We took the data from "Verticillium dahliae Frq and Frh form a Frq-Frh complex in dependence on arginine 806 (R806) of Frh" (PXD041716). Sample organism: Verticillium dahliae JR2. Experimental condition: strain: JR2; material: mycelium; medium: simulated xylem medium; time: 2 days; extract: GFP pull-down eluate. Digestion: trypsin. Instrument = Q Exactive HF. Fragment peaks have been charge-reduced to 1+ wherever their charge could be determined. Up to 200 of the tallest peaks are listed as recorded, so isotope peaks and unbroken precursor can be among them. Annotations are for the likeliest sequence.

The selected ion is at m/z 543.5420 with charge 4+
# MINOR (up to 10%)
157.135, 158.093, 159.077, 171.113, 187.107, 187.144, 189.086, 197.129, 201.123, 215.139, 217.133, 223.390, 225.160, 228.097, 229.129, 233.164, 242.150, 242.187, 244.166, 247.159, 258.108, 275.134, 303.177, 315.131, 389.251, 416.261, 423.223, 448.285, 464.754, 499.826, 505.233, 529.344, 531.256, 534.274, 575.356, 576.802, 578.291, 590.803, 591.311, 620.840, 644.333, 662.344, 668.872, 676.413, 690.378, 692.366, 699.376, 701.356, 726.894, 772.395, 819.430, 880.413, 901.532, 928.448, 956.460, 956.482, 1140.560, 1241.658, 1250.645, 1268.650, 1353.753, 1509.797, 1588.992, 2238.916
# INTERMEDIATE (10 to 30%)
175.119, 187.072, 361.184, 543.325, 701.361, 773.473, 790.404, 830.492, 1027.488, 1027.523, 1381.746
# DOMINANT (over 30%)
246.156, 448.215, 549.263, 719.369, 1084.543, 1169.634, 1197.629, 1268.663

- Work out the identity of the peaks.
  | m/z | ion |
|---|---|
| 175.12 | y1 +R |
| 246.16 | y2 +A |
| 361.18 | y3 +D |
| 448.22 | y4 +S |
| 549.26 | y5 +T |
| 275.13 | y5++ |
| 662.34 | y6 +L |
| 719.37 | y7 +G |
| 790.40 | y8 +A |
| 242.19 | b2 +KL |
| 389.25 | b3 +F |
| 575.36 | b5 +SV |
| 690.38 | b6 +D |
| 819.43 | b7 +E |
| 956.48 | b8 +H |
| 1027.52 | b9 +A |
| 1084.54 | b10 +G |
| 1197.63 | b11 +I |
| 1268.66 | b12 +A |
| 1381.75 | b13 +I |
| 726.89 | b14++ +A |
| 1509.80 | b15 +G |
| 158.09 | y1-NH3 |
| 229.13 | y2-NH3 |
| 531.26 | y5-H2O |
| 644.33 | y6-H2O |
| 701.36 | y7-H2O |
| 772.40 | y8-H2O |
| 225.16 | b2-NH3 |
| 590.80 | b11-NH3++ |
| 1250.65 | b12-H2O |
| 1169.63 | a11 |
| 1353.75 | a13 |
| 159.08 | int(DA-CO) |
| 171.11 | int(GI) |
| 187.07 | int(DA) |
| 187.11 | int(SV) |
| 187.14 | int(LT-CO) |
| 189.09 | int(TS) |
| 197.13 | int(LT-H2O) |
| 215.14 | int(LT) |
| 242.15 | int(AGI) |
| 247.16 | y2 isotope |

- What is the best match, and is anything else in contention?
  KLFSVDEHAGIAIAGLTSDAR
Confidence: 0.99

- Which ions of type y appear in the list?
  y1, y2, y3, y4, y5, y6, y7 and y8.

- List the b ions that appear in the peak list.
  b2, b3, b5, b6, b7, b8, b9, b10, b11, b12, b13, b14 and b15.

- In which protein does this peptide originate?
  Proteasome subunit alpha type (VDGE_08391, A0A444RNK4), residues 62 to 82 (not unique: other genes encoding it, 1).

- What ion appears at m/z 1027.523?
  What appears at m/z 1027.523 is b9, namely the first 9 residues (KLFSVDEHA), charge 1+.